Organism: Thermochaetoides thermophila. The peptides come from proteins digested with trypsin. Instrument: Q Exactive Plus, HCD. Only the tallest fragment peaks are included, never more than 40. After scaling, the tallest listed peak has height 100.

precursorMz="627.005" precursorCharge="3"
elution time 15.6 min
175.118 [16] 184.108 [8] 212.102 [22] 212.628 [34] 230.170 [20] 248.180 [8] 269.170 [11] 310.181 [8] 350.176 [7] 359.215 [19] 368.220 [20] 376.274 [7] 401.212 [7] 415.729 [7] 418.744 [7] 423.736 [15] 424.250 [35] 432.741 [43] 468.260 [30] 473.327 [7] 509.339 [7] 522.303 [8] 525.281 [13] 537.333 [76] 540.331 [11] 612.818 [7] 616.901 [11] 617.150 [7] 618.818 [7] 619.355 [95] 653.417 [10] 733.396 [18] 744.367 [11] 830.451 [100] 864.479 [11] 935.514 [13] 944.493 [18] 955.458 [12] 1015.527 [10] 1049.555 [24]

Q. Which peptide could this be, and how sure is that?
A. [+229.1629]-H[+57.0215]LPTEANPNPALYR
How sure: 90%

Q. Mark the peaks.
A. y1 at 175.118; int. NP-CO at 184.108; int. NP at 212.102; b1++ at 212.628; whole tag at 230.170; b2++ at 269.170; y5++ at 310.181; b4-H2O++ at 359.215; b4++ at 368.220; y7++ at 415.729; b5-H2O++ at 423.736; b1 at 424.250; b5++ at 432.741; b6++ at 468.260; a2 at 509.339; y4 at 522.303; b7++ at 525.281; b2 at 537.333; y5 at 619.355; y6 at 733.396; y7 at 830.451; b5 at 864.479; b6 at 935.514; y8 at 944.493; y9 at 1015.527; b7 at 1049.555

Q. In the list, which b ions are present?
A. b1, b2, b4, b5, b6 and b7.

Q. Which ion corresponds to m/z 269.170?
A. m/z 269.170 is labelled b2++, which refers to the first 2 residues (HL), charge 2+.

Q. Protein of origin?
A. 60S ribosomal protein L20 (CTHT_0056900, G0SCE2, Chaetomium thermophilum), residues 13 to 26.

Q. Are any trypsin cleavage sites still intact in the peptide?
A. Missed cleavages: none.